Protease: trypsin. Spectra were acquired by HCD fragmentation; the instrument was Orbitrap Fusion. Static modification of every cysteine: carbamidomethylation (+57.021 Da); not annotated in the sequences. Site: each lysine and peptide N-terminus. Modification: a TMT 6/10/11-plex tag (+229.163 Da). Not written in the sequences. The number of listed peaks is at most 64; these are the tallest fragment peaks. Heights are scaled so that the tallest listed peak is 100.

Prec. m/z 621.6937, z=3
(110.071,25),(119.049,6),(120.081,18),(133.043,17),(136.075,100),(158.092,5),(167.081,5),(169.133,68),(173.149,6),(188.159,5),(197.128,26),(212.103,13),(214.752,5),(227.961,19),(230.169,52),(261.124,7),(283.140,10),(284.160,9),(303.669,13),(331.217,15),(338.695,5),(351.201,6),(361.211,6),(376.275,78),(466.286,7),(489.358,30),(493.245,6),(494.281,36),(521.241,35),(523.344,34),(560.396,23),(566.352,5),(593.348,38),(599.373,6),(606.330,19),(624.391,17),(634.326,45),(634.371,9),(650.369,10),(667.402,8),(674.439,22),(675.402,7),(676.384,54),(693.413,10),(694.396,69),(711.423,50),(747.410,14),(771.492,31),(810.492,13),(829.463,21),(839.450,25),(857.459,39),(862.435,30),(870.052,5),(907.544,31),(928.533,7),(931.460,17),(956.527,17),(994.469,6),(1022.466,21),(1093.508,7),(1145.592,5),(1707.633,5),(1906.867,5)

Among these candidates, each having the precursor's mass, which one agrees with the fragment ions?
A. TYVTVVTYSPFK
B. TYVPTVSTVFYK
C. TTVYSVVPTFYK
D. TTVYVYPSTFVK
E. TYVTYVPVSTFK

Answer: E, TYVTYVPVSTFK. The b and y ion matches total 6 for A, 4 for B, 3 for C, 6 for D and 12 for E.

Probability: 99%
Marked peaks:
y1+ 376.275
y2+ 523.344
y3+ 624.391
y4+ 711.423
y5+ 810.492
y6+ 907.544
b1+ 331.217
b2+ 494.281
b3+ 593.348
b4+ 694.396
b5+ 857.459
b6+ 956.527
y4-H2O+ 693.413
b4-H2O+ 676.384
b5-H2O+ 839.450
a2+ 466.286
a5+ 829.463
a6+ 928.533
int VP-CO 169.133
int VP 197.128
int PVS 284.160
immonium F 120.081
immonium Y 136.075
cleaved tag 230.169